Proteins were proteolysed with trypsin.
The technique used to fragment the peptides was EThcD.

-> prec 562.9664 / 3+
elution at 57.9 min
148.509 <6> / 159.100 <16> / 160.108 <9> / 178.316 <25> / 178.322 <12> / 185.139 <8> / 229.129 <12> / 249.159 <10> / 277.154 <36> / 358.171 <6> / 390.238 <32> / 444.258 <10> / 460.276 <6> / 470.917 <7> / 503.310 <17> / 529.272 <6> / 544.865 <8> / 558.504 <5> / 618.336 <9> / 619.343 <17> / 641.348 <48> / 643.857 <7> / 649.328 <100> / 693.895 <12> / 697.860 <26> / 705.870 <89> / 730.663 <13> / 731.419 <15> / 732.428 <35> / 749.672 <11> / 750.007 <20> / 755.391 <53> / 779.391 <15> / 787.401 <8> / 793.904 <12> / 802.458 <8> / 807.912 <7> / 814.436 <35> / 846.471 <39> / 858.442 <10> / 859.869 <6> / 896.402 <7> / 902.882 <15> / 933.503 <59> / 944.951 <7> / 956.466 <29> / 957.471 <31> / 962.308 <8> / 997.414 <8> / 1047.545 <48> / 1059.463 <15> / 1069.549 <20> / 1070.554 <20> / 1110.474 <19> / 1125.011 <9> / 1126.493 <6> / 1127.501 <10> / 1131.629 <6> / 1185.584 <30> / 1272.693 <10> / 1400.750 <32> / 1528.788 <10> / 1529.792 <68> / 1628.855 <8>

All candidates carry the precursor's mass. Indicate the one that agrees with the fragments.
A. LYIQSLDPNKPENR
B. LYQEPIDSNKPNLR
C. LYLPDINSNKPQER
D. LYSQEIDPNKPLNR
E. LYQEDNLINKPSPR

The answer is C, LYLPDINSNKPQER. Counting the matched b, y, c and z ions gives 10 for A, 7 for B, 22 for C, 7 for D and 7 for E.

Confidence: high
Fragment ions: {"159.100": "z1", "249.159": "a2", "277.154": "b2", "390.238": "b3", "470.917": "y12+++", "503.310": "c4-H", "529.272": "y4", "618.336": "c5-H", "619.343": "c5", "641.348": "z5", "649.328": "y11++", "697.860": "z12++", "705.870": "y12++", "731.419": "c6-H", "732.428": "c6", "755.391": "z6", "779.391": "z13++", "787.401": "y13++", "846.471": "c7", "858.442": "y7", "933.503": "c8", "956.466": "z8", "957.471": "z8+H", "1047.545": "c9", "1069.549": "z9", "1070.554": "z9+H", "1185.584": "z10+H", "1272.693": "c11", "1400.750": "c12", "1528.788": "c13-H", "1529.792": "c13"}